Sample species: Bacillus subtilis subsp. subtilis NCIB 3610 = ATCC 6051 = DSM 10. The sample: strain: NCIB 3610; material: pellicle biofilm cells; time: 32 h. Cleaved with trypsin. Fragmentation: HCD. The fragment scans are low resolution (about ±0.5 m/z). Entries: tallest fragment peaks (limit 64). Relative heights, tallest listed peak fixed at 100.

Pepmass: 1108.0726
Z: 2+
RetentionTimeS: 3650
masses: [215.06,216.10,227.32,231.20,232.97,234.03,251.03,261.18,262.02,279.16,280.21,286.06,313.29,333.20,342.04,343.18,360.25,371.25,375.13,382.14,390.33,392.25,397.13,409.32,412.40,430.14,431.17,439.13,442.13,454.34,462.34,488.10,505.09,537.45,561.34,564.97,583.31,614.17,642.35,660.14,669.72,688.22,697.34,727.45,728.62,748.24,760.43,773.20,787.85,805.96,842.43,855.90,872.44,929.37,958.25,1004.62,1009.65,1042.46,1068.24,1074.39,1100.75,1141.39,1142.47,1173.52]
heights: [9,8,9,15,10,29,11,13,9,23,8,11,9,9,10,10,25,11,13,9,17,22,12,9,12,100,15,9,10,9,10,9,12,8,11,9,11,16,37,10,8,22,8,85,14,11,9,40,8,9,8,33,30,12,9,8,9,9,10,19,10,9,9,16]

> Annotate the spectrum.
[(234.03, "y2 +SK"), (333.20, "y3 +V"), (430.14, "y4 +P"), (727.45, "y7 +PSL"), (842.43, "y8 +D"), (929.37, "y9 +S"), (1042.46, "y10 +I"), (1141.39, "y11 +V"), (855.90, "y16++"), (279.16, "b2 +DY"), (392.25, "b3 +L"), (505.09, "b4 +L"), (642.35, "b5 +H"), (773.20, "b6 +M"), (872.44, "b7 +V"), (1074.39, "b9 +SD"), (1173.52, "b10 +V"), (251.03, "a2"), (614.17, "a5"), (431.17, "y4 isotope"), (728.62, "y7 isotope"), (1142.47, "y11 isotope")]

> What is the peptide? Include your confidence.
DYLLHMVSDVISDPSLPVSK
Confidence: confident, 99%

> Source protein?
Plipastatin synthase subunit C (ppsC, P39847), residues 418 to 437.

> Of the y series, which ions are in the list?
y2, y3, y4, y7, y8, y9, y10, y11 and y16.